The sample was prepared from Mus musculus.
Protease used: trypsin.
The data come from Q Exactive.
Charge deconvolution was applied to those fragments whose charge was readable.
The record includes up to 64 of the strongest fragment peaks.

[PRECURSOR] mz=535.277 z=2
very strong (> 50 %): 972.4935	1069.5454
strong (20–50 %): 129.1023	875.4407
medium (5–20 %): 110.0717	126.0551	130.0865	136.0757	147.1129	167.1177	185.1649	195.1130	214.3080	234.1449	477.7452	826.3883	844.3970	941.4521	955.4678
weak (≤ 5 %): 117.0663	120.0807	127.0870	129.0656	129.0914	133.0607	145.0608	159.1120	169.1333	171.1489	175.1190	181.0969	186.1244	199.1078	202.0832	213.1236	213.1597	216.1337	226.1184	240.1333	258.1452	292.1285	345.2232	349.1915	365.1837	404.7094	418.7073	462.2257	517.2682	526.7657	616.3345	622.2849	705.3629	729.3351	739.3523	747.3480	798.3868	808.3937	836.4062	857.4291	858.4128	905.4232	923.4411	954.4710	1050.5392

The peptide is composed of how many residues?
9 residues long.

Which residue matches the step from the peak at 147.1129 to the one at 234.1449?
The residue matching the gap of 87.0320 is serine (S), residue mass 87.0320.

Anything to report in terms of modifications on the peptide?
The answer is no.

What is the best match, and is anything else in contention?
{"PPPREQMSK": "very strong, 99%"}

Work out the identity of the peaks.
{"972.4935": "y8", "1069.5454": "precursor", "875.4407": "y7", "129.1023": "y1-H2O", "147.1129": "y1", "130.0865": "y1-NH3", "234.1449": "y2", "955.4678": "y8-NH3", "195.1130": "b2", "477.7452": "y8-H2O^2", "167.1177": "a2", "526.7657": "precursor-NH3^2", "836.4062": "b7", "216.1337": "y2-H2O", "462.2257": "b8^2", "705.3629": "b6", "739.3523": "PPREQM internal", "418.7073": "b7^2", "857.4291": "y7-H2O", "905.4232": "b8-H2O", "858.4128": "y7-NH3", "923.4411": "b8", "622.2849": "y5", "365.1837": "y3", "729.3351": "PREQMS internal"}

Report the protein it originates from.
Ig gamma-3 chain C region (P03987), residues 234 to 242 (not unique: other genes encoding it, 1).